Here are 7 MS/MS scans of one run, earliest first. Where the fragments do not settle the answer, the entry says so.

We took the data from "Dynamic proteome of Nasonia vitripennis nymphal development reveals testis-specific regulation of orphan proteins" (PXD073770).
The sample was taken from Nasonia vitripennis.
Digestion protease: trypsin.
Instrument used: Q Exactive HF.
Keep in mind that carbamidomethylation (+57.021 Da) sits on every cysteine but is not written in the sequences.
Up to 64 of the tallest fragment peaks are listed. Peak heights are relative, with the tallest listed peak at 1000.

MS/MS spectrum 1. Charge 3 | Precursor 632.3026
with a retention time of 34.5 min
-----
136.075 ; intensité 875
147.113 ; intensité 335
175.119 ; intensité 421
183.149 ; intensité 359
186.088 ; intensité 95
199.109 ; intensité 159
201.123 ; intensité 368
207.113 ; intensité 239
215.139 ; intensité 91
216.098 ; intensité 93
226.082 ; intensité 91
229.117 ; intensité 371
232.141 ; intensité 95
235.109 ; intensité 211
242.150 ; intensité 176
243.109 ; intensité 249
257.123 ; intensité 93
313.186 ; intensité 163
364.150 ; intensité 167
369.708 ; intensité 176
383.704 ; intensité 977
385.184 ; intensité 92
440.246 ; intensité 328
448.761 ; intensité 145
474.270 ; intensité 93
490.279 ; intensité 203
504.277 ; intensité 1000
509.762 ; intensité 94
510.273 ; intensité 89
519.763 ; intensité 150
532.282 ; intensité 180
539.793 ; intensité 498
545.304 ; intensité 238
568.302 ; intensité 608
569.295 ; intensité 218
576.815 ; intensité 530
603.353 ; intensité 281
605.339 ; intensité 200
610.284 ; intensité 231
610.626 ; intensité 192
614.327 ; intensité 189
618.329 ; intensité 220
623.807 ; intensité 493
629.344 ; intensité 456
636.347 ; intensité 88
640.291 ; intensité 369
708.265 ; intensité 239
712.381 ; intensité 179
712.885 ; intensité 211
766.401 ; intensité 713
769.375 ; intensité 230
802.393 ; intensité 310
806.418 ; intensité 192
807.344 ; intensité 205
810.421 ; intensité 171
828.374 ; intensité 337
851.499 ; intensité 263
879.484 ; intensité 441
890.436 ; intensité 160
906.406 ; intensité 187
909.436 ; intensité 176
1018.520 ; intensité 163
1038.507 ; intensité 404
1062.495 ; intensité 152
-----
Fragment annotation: y1 +K = 147.11, y6 = 708.27, y7 +V = 807.34, y8 +V = 906.41, y10 +GV = 1062.50, y14++ = 769.38, b2 +VE = 229.12, b8 = 890.44, a2 = 201.12, imm. Y = 136.08
Candidate sequences:
1. VEEPSKYGVVVCNDDGK | very high, 99%
Precursor mass error: +4.3 ppm
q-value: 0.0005
Stretches of unproven order: V1-E2, P4-Y7, C12-G16

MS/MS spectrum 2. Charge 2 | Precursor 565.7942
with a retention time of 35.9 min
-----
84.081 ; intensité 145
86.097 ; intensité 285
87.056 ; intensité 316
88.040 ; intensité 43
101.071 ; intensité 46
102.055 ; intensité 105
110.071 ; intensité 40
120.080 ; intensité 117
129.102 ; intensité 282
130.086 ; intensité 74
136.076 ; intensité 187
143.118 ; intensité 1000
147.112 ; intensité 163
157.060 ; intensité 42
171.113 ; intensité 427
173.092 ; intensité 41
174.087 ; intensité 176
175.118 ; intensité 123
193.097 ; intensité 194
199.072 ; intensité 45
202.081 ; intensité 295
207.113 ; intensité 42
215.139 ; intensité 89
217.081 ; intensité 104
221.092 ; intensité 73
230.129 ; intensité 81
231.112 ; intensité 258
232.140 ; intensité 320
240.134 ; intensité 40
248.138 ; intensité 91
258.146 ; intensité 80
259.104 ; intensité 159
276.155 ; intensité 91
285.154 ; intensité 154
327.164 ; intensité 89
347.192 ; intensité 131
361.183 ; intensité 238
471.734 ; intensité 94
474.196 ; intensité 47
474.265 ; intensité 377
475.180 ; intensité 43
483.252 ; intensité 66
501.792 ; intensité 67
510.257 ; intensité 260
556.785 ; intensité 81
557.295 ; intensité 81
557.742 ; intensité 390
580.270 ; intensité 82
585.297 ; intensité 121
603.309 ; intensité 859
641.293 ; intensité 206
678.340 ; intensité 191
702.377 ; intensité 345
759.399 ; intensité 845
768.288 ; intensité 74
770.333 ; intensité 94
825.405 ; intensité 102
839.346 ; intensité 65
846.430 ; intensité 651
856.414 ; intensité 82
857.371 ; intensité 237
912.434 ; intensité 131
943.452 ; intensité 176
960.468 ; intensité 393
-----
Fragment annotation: y1 +R = 175.12, y2 +G = 232.14, y3 +E = 361.18, y4 +I = 474.27, y5 +E = 603.31, y6 +V = 702.38, y7 +G = 759.40, y8 +S = 846.43, y9 +N = 960.47, b2 +GL = 171.11, b3 +N = 285.15, y5-H2O = 585.30, y9-NH3 = 943.45, y9-H2O++ = 471.73, a2 = 143.12, precursor-H2O++ = 556.79, NS-CO internal = 174.09, NS internal = 202.08, NSG internal = 259.10, imm. L/I = 86.10, imm. N = 87.06, imm. E = 102.06
Candidate sequences:
1. GLNSGVEIEGR | very high, 99%
Precursor mass error: +1.0 ppm
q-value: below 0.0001
Stretches of unproven order: G1-L2
Likely co-fragmented peptide: QFSEMYAEK, 2+, precursor 566.75. Ions: y1 = 147.11, y2 = 276.16, y3 = 347.19, y4 = 510.26, y5 = 641.29, y6 = 770.33, y7 = 857.37

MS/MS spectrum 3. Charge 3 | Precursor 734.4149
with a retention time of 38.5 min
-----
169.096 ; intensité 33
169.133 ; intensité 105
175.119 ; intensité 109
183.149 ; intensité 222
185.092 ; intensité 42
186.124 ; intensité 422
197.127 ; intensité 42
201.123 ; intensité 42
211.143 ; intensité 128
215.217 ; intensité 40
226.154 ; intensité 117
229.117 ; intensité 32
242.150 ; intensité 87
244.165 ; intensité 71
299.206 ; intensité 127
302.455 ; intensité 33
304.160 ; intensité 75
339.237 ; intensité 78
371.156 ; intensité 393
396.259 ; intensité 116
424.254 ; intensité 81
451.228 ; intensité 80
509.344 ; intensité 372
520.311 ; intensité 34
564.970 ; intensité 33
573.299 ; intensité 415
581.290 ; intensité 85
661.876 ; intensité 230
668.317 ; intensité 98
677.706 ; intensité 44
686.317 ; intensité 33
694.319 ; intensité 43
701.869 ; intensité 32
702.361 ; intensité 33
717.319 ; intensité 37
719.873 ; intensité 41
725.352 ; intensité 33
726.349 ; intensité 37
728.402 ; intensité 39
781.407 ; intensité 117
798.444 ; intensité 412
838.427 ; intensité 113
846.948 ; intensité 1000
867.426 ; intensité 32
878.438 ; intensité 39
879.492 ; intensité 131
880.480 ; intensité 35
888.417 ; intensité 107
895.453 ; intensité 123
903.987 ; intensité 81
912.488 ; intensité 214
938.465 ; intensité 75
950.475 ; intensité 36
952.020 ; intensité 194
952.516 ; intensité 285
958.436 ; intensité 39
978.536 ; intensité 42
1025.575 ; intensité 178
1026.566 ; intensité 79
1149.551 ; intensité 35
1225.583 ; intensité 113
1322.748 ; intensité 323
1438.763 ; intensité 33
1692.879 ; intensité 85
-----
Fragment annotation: y6 = 573.30, y8 +PK = 798.44, y9 +N = 912.49, y10 +L = 1025.58, y13 +PTV = 1322.75, y13++ = 661.88, y17 = 1692.88, y17++ = 846.95, y19++ +PI = 952.02, b3 +LGK = 299.21, b4 +P = 396.26, b5 +I = 509.34, b9 = 879.49, y9-NH3 = 895.45, y17-NH3++ = 838.43, precursor-H2O+++ = 728.40, PI-CO internal = 183.15, PS internal = 185.09, GK internal = 186.12, TV internal = 201.12, PI internal = 211.14, KP internal = 226.15, KPI internal = 339.24, PSAD internal = 371.16, VLNP internal = 424.25, PIPSAD internal = 581.29, y19++ iso1 = 952.52
Candidate sequences:
1. LGKPIPSADPTVLNPKPSAGNK | high, 90%
Precursor mass error: +0.6 ppm
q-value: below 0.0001
Stretches of unproven order: L1-K3, P6-D9, P10-V12, P15-K16, P17-K22

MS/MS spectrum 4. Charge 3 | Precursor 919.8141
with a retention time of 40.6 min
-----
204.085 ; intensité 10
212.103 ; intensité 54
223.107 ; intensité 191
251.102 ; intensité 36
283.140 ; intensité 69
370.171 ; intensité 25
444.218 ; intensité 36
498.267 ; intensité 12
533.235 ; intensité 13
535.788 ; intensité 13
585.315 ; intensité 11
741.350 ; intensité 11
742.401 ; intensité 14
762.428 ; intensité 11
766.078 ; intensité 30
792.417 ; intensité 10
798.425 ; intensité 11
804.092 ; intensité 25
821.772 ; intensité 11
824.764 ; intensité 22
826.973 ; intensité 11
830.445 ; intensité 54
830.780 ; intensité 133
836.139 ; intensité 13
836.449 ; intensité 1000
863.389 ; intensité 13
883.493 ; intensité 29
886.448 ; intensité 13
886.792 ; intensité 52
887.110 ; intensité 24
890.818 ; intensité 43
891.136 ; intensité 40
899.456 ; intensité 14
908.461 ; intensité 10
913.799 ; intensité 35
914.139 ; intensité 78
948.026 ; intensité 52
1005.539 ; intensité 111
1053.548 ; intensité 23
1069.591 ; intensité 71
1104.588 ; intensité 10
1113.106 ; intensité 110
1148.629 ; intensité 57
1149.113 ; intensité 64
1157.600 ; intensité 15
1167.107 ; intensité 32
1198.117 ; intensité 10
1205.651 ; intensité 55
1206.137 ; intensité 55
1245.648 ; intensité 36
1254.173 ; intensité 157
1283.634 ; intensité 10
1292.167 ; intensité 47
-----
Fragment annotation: y4 = 444.22, y11++ = 535.79, y12++ +V = 585.32, y15++ +QLL = 762.43, y17++ +NK = 883.49, y18++ +E = 948.03, y19++ +D = 1005.54, y20++ +K = 1069.59, y21++ +S = 1113.11, y22++ +A = 1148.63, y23++ +N = 1205.65, y23+++ = 804.09, y24++ +P = 1254.17, y24+++ = 836.45, b2 +SY = 251.10, b5 +PNA = 533.24, b8 +SKD = 863.39, b17++ = 908.46, b22++ = 1157.60, b23++ +P = 1206.14, b25++ +GD = 1292.17, y7-NH3 = 741.35, y10-H2O++ = 498.27, y11-NH3 = 1053.55, y21-NH3++ = 1104.59, y24-NH3++ = 1245.65, b17-H2O++ = 899.46, b22-NH3++ = 1149.11, b25-NH3++ = 1283.63, a2 = 223.11, precursor-H2O+++ = 913.80, precursor-NH3+++ = 914.14, PN internal = 212.10, PNA internal = 283.14, PNAS internal = 370.17
Candidate sequences:
1. SYPNASKDENKQLLVGAAIGTRPGDR | very high, 99%
Precursor mass error: -0.0 ppm
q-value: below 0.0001
Stretches of unproven order: S1-Y2, N10-K11, Q12-L14, G16-A17, A18-R22, G24-D25

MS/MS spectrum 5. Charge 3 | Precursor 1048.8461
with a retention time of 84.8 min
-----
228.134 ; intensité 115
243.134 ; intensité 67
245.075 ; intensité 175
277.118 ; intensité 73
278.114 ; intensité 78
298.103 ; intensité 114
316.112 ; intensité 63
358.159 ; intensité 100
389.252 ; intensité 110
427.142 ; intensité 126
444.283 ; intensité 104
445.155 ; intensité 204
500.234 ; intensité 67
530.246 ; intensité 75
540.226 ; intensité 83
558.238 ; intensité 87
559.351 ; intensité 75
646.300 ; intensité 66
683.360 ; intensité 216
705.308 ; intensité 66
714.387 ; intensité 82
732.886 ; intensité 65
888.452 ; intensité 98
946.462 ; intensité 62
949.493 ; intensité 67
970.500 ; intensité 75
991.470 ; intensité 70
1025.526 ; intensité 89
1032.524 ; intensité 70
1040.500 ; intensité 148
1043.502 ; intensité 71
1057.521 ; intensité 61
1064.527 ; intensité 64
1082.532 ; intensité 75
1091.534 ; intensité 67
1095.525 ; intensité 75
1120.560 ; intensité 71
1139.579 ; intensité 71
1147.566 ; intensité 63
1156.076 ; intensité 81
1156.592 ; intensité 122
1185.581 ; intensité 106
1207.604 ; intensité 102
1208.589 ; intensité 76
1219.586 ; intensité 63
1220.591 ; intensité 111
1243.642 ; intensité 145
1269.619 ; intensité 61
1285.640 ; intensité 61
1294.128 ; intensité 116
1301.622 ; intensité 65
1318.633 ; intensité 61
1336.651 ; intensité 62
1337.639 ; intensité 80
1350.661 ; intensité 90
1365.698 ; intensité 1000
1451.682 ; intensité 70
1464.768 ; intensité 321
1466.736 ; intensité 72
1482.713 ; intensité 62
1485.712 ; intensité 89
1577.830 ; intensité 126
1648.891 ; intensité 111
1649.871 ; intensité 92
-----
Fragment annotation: y12 = 1365.70, y12++ = 683.36, y13 +V = 1464.77, y13++ = 732.89, y14 +I = 1577.83, y15 +A = 1648.89, y21++ = 1082.53, y22++ +F = 1156.08, y23++ +E = 1220.59, y24++ +F = 1294.13, y25++ +I = 1350.66, b3 +EAD = 316.11, b4 +E = 445.16, b5 +I = 558.24, b6 +F = 705.31, y22-NH3++ = 1147.57, y24-NH3++ = 1285.64, b3-H2O = 298.10, b4-H2O = 427.14, b5-H2O = 540.23, a5 = 530.25, EI internal = 243.13, DE internal = 245.08, FE internal = 277.12, DEI internal = 358.16
Candidate sequences:
1. EADEIFEFDGANSAAIVPEDVLEHSLAQK | high, 90%
Precursor mass error: +7.3 ppm
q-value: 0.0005
Stretches of unproven order: E1-D3, D9-A14, P18-K29

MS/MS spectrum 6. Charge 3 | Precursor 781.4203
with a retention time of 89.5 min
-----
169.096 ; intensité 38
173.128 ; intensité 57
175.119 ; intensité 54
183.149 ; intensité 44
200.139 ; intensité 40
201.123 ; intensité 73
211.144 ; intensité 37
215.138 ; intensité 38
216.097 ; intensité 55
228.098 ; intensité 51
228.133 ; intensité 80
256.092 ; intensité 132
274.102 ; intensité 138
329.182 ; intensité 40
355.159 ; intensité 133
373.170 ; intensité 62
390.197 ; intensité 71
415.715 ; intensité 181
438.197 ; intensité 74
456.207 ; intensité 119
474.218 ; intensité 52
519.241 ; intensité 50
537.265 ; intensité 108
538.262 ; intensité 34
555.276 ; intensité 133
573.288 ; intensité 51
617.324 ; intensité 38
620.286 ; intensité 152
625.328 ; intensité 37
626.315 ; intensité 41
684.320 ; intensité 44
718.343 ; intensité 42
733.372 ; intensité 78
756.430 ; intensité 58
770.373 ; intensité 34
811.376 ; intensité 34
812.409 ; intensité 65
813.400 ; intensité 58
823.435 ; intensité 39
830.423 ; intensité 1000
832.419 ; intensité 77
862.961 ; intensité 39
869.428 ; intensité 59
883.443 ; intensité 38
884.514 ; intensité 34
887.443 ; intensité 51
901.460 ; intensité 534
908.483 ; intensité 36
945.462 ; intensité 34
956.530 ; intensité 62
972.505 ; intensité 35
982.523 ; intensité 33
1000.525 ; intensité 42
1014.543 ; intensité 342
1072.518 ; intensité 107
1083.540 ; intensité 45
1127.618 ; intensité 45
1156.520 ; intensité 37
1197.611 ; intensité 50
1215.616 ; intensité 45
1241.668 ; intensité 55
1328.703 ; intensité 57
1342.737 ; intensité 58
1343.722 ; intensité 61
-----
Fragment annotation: y3 +NEK = 390.20, y4 +E = 519.24, y5 +T = 620.29, y6 +L = 733.37, y7 +P = 830.42, y7++ = 415.72, y8 +A = 901.46, y9 +L = 1014.54, y10 +L = 1127.62, y11 +N = 1241.67, b3 +DGT = 274.10, b4 +V = 373.17, b5 +T = 474.22, b6 +V = 573.29, b10 = 887.44, b11 +I = 1000.53, b13 +TN = 1215.62, b14 +L = 1328.70, y7-H2O = 812.41, y7-NH3 = 813.40, y8-H2O = 883.44, b3-H2O = 256.09, b4-H2O = 355.16, b5-H2O = 456.21, b6-H2O = 555.28, b9-H2O = 770.37, b10-H2O = 869.43, b11-H2O = 982.52, b13-H2O = 1197.61, AP internal = 169.10, TV-CO internal = 173.13, PL-CO internal = 183.15, NL-CO internal = 200.14, TV internal = 201.12, PL internal = 211.14, IT internal = 215.14, TN internal = 216.10, NL internal = 228.13, ITN internal = 329.18, PLTENE internal = 684.32
Candidate sequences:
1. DGTVTVGTGVITNLLAPLTENEK | very high, 99%
Precursor mass error: +0.6 ppm
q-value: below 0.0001
Stretches of unproven order: D1-T3, G7-V10, N21-K23

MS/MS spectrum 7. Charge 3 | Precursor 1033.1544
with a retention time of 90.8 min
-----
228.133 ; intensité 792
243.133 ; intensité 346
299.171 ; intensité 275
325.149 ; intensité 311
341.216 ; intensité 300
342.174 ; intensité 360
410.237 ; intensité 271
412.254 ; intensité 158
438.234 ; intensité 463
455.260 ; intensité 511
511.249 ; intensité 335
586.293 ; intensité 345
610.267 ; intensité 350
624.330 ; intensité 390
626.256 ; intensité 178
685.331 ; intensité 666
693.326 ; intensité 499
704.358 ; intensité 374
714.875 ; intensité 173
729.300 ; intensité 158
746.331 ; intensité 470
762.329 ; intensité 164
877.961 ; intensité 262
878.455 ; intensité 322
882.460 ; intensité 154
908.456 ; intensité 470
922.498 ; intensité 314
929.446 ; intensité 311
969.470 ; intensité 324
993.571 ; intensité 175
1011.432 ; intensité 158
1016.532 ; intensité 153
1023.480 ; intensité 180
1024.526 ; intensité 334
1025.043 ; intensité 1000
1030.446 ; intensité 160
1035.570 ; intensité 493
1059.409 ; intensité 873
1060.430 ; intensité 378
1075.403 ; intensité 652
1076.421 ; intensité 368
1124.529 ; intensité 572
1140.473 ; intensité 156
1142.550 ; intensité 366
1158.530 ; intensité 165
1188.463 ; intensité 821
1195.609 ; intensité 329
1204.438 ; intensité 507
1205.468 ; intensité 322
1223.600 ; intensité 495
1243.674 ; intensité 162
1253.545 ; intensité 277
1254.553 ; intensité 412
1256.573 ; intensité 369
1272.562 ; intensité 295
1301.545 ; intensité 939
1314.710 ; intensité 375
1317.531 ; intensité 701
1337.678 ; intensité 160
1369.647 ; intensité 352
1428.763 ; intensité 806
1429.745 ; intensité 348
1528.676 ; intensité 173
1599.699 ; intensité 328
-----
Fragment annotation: y5 = 626.26, y9 = 1075.40, y10 +E = 1204.44, y11 +I = 1317.53, b2 +QV = 228.13, b3 +N = 342.17, b4 +I = 455.26, b5 +M = 586.29, b6 +C = 746.33, b10 = 1142.55, b11 +N = 1256.57, b12 +I = 1369.65, y17-H2O++ = 969.47, b3-NH3 = 325.15, b4-NH3 = 438.23, b6-NH3 = 729.30, b9-H2O = 1011.43, b10-H2O = 1124.53, LAN internal = 299.17, LNI internal = 341.22, NILA internal = 412.25, PEGLN internal = 511.25, PEGLNI internal = 624.33
Candidate sequences:
1. QVNIMCPEGLNILANIIEGNYDSM[Oxidation]NMK | low, 55%
2. QVNIMCPEGLNILANIIEGNYDSMNM[Oxidation]K | very low, 30%
3. QVNIM[Oxidation]CPEGLNILANIIEGNYDSMNMK | very low, 5%